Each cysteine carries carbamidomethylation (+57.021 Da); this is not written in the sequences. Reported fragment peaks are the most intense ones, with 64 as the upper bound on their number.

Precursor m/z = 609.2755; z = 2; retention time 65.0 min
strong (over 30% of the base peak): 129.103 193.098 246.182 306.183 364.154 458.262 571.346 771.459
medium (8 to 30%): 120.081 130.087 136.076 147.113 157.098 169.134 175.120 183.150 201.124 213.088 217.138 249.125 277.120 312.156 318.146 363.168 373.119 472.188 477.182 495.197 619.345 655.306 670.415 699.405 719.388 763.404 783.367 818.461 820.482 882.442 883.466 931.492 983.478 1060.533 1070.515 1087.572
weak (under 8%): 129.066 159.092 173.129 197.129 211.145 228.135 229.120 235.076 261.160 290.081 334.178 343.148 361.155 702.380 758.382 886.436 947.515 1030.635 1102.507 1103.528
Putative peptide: M[Oxidation]STVQMWYR [90%]
Modified residues: oxidation on M1
Molecular formula: C53H80N14O15S2
Monoisotopic mass: 1216.5369 Da
Explained intensity: 12%
Cleavages seen: 6 of 8
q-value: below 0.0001
Protein match: Probable NADH dehydrogenase [ubiquinone] iron-sulfur protein 7, mitochondrial (g.20461, A0A1B6ETH8)
Precursor neutral mass: 1216.536 Da
Order taken from the database: M6-Y8
Assigned peaks: {"175.120": "y1", "655.306": "y4", "783.367": "y5", "882.442": "y6", "983.478": "y7", "1070.515": "y8", "235.076": "b2", "136.076": "immonium Y", "159.092": "immonium W"}
Another precursor seems to contribute: GVECTVLPDVK (2+), giving y1 147.113, b2 157.098, y2 246.182, y4 458.262, y5 571.346, y6 670.415, y8 931.492, y9 1060.533

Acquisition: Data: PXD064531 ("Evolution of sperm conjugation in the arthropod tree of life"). Experimental condition: organism: Cuerna striata; material: spermatostyles (pooled from several males); extract: SDS-PAGE gel slice, in-gel tryptic digest; fraction: gel slice 2. enzyme=trypsin. These spectra were measured on Orbitrap Fusion Lumos.